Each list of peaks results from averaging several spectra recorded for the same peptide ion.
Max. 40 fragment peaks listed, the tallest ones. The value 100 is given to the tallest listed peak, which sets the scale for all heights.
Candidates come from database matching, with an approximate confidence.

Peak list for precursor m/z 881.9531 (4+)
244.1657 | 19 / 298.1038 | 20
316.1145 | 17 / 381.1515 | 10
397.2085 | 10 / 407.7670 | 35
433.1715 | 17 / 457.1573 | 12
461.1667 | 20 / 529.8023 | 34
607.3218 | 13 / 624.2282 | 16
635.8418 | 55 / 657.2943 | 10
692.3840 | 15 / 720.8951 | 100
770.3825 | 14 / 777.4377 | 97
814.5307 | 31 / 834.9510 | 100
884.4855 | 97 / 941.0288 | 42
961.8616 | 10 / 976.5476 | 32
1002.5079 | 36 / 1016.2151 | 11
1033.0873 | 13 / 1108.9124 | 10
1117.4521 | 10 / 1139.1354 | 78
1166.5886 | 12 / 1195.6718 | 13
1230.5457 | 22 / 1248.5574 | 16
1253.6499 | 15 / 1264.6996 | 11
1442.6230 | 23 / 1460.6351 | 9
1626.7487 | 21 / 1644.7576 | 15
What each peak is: 298.1038 (b3-H2O), 316.1145 (b3), 381.1515 (internal NEH), 397.2085 (internal PDIA), 407.7670 (y7++), 457.1573 (internal PDED), 461.1667 (b4-H2O), 529.8023 (y9++), 624.2282 (b5-H2O), 635.8418 (y11++), 692.3840 (y12++), 720.8951 (y13++), 777.4377 (y14++), 814.5307 (y7), 834.9510 (y15++), 884.4855 (y16++), 941.0288 (y17++), 961.8616 (y26+++), 976.5476 (y18++), 1016.2151 (y27+++), 1033.0873 (y19++), 1108.9124 (y29+++), 1117.4521 (b9-H2O), 1139.1354 (y21++), 1195.6718 (y22++), 1230.5457 (b10-H2O), 1248.5574 (b10), 1253.6499 (y11-NH3), 1442.6230 (b12-H2O), 1460.6351 (b12), 1626.7487 (b14-H2O), 1644.7576 (b14)
Sequences that fit:
#1 EADYYLNEHIPDIAIVDLGLPDEDGLSLIRR - 99%
Share of listed intensity explained: 88% | Bond coverage: 17 of 30 | Protein: Transcriptional regulatory protein PhoP (phoP, P23836) | Location: 35-65 | Organism: Escherichia coli | Stretches of unproven order: E1-A2, L6-H9, P11-D12, P21-D22, E23-D24, G25-R31

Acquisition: Source organism: Escherichia coli. Fragmentation type: HCD.